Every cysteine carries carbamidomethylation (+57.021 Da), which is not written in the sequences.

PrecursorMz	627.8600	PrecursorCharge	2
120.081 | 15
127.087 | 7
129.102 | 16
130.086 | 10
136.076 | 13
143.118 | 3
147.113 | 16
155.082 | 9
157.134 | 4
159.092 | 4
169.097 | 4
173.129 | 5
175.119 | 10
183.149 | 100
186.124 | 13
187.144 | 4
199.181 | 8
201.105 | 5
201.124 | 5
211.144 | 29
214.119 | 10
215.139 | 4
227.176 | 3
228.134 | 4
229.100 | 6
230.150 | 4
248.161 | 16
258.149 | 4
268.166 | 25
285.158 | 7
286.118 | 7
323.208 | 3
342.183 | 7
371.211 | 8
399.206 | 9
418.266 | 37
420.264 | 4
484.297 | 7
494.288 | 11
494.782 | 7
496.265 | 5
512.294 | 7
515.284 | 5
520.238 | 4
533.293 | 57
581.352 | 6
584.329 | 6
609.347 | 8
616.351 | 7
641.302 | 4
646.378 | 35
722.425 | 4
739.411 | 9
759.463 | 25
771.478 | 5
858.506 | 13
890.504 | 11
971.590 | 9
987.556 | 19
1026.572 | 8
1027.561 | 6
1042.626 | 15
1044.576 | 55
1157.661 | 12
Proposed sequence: PLGPMLLN[+0.9840]GLTK
Confidence in the match: firm
Molecular formula: C57H99N13O16S
Calculated monoisotopic mass: 1253.7053 Da
Precursor mass error: +0.1 ppm
Backbone bonds with an ion: 10 of 11
Protein's organism: Homo sapiens
Neutral mass: 1253.705 Da
Peak identities:
internal-GP-CO: 127.087
y1-H2O: 129.102
y1-NH3: 130.086
y1: 147.113
internal-GP: 155.082
a2: 183.149
internal-LT-CO: 187.144
internal-LL-CO: 199.181
internal-PM-CO: 201.105
b2: 211.144
internal-LT: 215.139
internal-LL: 227.176
internal-PM: 229.100
y2-H2O: 230.150
y2: 248.161
b3: 268.166
internal-PML: 342.183
internal-LGPM: 399.206
y4: 418.266
b5: 496.265
y5-H2O: 515.284
y5: 533.293
a6: 581.352
b6: 609.347
y6: 646.378
b7: 722.425
y7: 759.463
y8: 890.504
y9: 987.556
y10-H2O: 1026.572
y10: 1044.576
y11: 1157.661

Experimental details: This sample is of Homo sapiens origin. Recorded for this sample: run type: fraction series; strain: HEK293; material: cells; dose: 250 µg peptide; fraction: 04. Proteins were digested with trypsin. The spectra were recorded with HCD fragmentation.